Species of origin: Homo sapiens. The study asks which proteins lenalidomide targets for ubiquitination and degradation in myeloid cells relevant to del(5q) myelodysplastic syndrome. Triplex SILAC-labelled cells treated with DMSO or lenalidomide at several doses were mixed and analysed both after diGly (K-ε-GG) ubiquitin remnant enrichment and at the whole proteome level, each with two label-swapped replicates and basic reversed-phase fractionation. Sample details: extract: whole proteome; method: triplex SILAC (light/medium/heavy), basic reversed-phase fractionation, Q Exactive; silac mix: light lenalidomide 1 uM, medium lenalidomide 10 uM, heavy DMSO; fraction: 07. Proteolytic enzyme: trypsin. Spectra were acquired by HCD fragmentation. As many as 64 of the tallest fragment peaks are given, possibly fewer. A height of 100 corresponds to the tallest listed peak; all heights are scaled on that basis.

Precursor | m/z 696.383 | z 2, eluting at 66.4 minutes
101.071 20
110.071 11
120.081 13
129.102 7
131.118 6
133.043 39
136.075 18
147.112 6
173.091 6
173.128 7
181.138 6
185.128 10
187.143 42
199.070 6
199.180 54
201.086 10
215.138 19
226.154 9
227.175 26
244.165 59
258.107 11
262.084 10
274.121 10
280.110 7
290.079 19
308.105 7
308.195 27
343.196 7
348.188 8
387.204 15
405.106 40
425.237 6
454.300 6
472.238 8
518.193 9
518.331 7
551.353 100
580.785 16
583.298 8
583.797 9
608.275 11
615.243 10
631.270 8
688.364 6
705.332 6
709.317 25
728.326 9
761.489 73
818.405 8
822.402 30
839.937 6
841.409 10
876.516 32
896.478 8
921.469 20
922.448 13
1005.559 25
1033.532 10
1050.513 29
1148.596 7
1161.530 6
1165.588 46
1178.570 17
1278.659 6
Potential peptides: {"ILC[+57.0215]EDPLPPIPK": 0.99}
Modifications: carbamidomethylation on C3 | Bond coverage: 9 of 11 | Protein: Serine/threonine-protein kinase ULK4 (ULK4, Q96C45) | Location: 231-242 | Observed mass: 1390.751 Da | Residues the ladder does not order: P9-I10
Peak labels:
147.11: y1
244.17: y2
454.30: y4
551.35: y5
761.49: y7
876.52: y8
1005.56: y9
1165.59: y10
583.30: y10++
227.18: b2
387.20: b3
631.27: b5
728.33: b6
841.41: b7
1148.60: b10
129.10: y1-H2O
226.15: y2-H2O
199.18: a2
262.08: int(C[+57.0215]E-CO)
274.12: int(LC[+57.0215])
290.08: int(C[+57.0215]E)
308.20: int(PLP)
405.11: int(C[+57.0215]ED)
518.19: int(LC[+57.0215]ED)
518.33: int(PLPPI)
133.04: immonium C(cam)
583.80: y10++ 13C